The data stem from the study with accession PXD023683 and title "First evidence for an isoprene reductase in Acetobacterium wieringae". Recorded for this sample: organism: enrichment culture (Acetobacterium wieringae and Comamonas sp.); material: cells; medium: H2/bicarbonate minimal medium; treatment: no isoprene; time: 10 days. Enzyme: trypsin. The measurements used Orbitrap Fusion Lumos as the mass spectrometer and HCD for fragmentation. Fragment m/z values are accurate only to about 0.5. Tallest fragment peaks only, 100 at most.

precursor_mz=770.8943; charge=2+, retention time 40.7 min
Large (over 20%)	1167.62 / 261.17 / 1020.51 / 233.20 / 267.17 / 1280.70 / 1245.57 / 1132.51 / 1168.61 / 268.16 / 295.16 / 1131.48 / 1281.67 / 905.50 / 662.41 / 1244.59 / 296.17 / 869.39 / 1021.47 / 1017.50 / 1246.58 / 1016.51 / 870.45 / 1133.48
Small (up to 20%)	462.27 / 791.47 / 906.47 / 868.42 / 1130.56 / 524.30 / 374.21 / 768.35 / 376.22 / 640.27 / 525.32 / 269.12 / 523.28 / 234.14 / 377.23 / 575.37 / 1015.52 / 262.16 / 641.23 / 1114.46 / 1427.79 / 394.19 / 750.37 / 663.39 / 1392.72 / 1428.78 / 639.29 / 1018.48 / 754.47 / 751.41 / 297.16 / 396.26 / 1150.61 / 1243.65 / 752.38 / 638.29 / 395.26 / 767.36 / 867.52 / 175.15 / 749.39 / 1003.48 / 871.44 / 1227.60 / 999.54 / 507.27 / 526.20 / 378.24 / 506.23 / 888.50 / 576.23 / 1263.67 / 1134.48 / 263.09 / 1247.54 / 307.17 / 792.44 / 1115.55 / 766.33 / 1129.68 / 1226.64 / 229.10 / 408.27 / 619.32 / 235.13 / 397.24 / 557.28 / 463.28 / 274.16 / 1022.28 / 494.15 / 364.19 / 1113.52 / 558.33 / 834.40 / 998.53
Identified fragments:
  175.15 y1 +R
  274.16 y2 +V
  462.27 y4 +GM
  575.37 y5 +L
  662.41 y6 +S
  791.47 y7 +E
  396.26 y7^2
  905.50 y8 +N
  1020.51 y9 +D
  1167.62 y10 +F
  1280.70 y11 +L
  1427.79 y12 +F
  261.17 b2 +IF
  374.21 b3 +L
  750.37 b6 +FDN
  557.28 y5-18
  888.50 y8-17
  1003.48 y9-17
  1150.61 y10-17
  1263.67 y11-17
  619.32 b5-17
  233.20 a2
  463.28 y4 iso1
  576.23 y5 iso1
  663.39 y6 iso1
  792.44 y7 iso1
  906.47 y8 iso1
  1021.47 y9 iso1
  1168.61 y10 iso1
  1281.67 y11 iso1
  1428.78 y12 iso1
Proposed peptide: IFLFDNESLGMVR
How sure: near certain
Not ruled out: none
Chemical formula: C70H109N17O20S
Monoisotopic mass: 1539.7755 Da
Mass error: -1.0 ppm
Explained intensity: 44%
Cleavages seen: 11 of 12
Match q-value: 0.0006
Measured neutral mass: 1539.774 Da
Stretches of unproven order: G10-M11